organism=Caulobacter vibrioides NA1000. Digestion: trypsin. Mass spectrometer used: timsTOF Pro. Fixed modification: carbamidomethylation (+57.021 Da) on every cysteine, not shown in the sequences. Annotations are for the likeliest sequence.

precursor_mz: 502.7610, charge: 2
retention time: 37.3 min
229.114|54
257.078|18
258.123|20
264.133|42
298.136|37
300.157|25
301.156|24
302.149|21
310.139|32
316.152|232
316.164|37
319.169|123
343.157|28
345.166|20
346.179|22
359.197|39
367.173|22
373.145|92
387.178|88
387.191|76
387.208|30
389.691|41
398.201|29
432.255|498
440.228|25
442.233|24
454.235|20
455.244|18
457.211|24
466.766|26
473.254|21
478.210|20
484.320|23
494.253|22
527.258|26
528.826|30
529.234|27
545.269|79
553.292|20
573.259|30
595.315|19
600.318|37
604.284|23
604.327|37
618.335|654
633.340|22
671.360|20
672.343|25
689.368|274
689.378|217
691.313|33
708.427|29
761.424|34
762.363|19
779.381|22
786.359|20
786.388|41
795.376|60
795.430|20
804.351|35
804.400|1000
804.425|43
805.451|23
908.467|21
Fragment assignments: 258.123 is int AW | 298.136 is b3-H2O | 300.157 is int LDA | 301.156 is y3-H2O | 302.149 is y3-NH3 | 316.152 is b3 | 319.169 is y3 | 387.191 is b4 | 432.255 is y4 | 494.253 is parent-NH3 2+ | 545.269 is a5 | 573.259 is b5 | 600.318 is y5-H2O | 618.335 is y5 | 671.360 is y6-H2O | 672.343 is y6-NH3 | 689.368 is y6 | 786.388 is y7-H2O | 804.400 is y7
Proposed sequence: SLDAWLSGR 99%
Modified residues: none; Molecular formula: C44H69N13O14; Calculated mass: 1003.5087 Da; Cleavages seen: 5 of 8; From protein: NADPH--hemoprotein reductase (CCNA_03159, A0A0H3CBK6); Position in protein: 157-165; Protein's organism: Caulobacter vibrioides; Measured neutral mass: 1003.507 Da; Stretches of unproven order: S1-L2, S7-R9